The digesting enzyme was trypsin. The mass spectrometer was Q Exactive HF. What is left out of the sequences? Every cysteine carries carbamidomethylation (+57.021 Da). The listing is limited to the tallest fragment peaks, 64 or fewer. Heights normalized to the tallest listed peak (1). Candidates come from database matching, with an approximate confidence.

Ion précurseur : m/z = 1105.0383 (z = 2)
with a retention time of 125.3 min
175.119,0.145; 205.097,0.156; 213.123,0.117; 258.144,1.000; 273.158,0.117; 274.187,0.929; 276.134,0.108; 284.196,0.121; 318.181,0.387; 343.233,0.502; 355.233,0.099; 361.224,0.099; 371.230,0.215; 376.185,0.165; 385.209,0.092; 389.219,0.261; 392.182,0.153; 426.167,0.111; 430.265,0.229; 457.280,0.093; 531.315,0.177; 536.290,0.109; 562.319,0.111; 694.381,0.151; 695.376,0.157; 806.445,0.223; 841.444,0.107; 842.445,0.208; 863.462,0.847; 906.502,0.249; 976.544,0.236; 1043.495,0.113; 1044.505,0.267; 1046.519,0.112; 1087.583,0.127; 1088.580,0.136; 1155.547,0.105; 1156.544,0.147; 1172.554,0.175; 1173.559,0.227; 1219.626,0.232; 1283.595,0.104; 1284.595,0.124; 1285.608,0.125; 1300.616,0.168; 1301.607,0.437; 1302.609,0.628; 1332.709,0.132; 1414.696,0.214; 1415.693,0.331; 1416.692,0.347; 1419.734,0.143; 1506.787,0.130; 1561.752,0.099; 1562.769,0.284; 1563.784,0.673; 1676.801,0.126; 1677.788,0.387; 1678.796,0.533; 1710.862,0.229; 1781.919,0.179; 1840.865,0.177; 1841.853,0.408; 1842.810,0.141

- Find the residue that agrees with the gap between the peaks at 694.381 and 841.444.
  Between the peaks lies a gap of 147.063, matching phenylalanine (F), for which the residue mass is 147.068.

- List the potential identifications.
  SGLLYDFIEQSDFYTSPVK (confidence 98%)

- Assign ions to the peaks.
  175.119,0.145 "unknown"; 205.097,0.156 "unknown"; 213.123,0.117 "unknown"; 258.144,1.000 "b3"; 273.158,0.117 "unknown"; 274.187,0.929 "unknown"; 276.134,0.108 "unknown"; 284.196,0.121 "int(GLL)"; 318.181,0.387 "unknown"; 343.233,0.502 "y3"; 355.233,0.099 "unknown"; 361.224,0.099 "unknown"; 371.230,0.215 "b4"; 376.185,0.165 "int(DFI)"; 385.209,0.092 "int(TSPV)"; 389.219,0.261 "unknown"; 392.182,0.153 "int(LYD)"; 426.167,0.111 "int(YDF)"; 430.265,0.229 "y4"; 457.280,0.093 "unknown"; 531.315,0.177 "y5"; 536.290,0.109 "unknown"; 562.319,0.111 "unknown"; 694.381,0.151 "y6"; 695.376,0.157 "unknown"; 806.445,0.223 "unknown"; 841.444,0.107 "y7"; 842.445,0.208 "unknown"; 863.462,0.847 "unknown"; 906.502,0.249 "unknown"; 976.544,0.236 "unknown"; 1043.495,0.113 "y9"; 1044.505,0.267 "unknown"; 1046.519,0.112 "unknown"; 1087.583,0.127 "unknown"; 1088.580,0.136 "unknown"; 1155.547,0.105 "unknown"; 1156.544,0.147 "unknown"; 1172.554,0.175 "unknown"; 1173.559,0.227 "unknown"; 1219.626,0.232 "unknown"; 1283.595,0.104 "y11-NH3"; 1284.595,0.124 "y11-NH3 isotope"; 1285.608,0.125 "y11-NH3 2nd isotope"; 1300.616,0.168 "y11"; 1301.607,0.437 "unknown"; 1302.609,0.628 "unknown"; 1332.709,0.132 "unknown"; 1414.696,0.214 "unknown"; 1415.693,0.331 "unknown"; 1416.692,0.347 "unknown"; 1419.734,0.143 "unknown"; 1506.787,0.130 "unknown"; 1561.752,0.099 "unknown"; 1562.769,0.284 "unknown"; 1563.784,0.673 "unknown"; 1676.801,0.126 "unknown"; 1677.788,0.387 "unknown"; 1678.796,0.533 "unknown"; 1710.862,0.229 "unknown"; 1781.919,0.179 "unknown"; 1840.865,0.177 "unknown"; 1841.853,0.408 "unknown"; 1842.810,0.141 "unknown"

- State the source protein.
  Phosphoserine aminotransferase (serC, Q8DSV3), residues 273 to 291.

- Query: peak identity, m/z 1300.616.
  m/z 1300.616: y11, the last 11 residues (EQSDFYTSPVK), charge 1+.

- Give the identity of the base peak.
  m/z: 258.144 | Ion: b3 | Description: the first 3 residues (SGL), charge 1+

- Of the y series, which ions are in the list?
  y3, y4, y5, y6, y7, y9 and y11.